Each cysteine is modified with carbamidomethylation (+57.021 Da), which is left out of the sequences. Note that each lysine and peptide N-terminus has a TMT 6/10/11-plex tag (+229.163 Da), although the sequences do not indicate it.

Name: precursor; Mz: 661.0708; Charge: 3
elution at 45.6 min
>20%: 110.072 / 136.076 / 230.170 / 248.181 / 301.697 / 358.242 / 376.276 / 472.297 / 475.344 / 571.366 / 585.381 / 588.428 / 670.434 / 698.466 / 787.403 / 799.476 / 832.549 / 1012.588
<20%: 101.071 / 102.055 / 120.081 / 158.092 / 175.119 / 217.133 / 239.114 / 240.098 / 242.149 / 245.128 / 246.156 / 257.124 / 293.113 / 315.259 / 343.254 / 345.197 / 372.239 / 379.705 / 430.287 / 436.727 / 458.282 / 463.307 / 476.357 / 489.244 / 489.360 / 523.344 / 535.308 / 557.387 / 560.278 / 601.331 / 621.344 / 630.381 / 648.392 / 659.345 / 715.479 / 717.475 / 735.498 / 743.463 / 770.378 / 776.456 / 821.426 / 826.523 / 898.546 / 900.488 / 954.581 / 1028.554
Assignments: 102.055: imm(E); 110.072: imm(H); 120.081: imm(F); 217.133: int. PF-CO; 230.170: intact tag; 245.128: int. PF; 345.197: b1; 376.276: y1; 430.287: a2; 458.282: b2; 475.344: y2; 571.366: b3; 588.428: y3; 670.434: b4; 735.498: y4; 799.476: b5; 832.549: y5; 898.546: b6; 1012.588: b7
Candidate sequences: {"DILVEVNHPFIVK": "99%"}
Modified residues: only the fixed ones
Backbone bonds with an ion: 12 of 12
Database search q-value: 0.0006
Measured neutral mass: 1980.191 Da
Order not shown by the fragments: none

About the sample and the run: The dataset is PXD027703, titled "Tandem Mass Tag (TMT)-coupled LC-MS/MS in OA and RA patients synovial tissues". Sample organism: Homo sapiens. Recorded for this sample: run type: fraction series; material: synovial tissue; mixed groups: rheumatoid arthritis pools and osteoarthritis pools; extract: high pH reversed-phase peptide fraction. Proteolysis was carried out with trypsin. Run on Q Exactive, fragmented with HCD.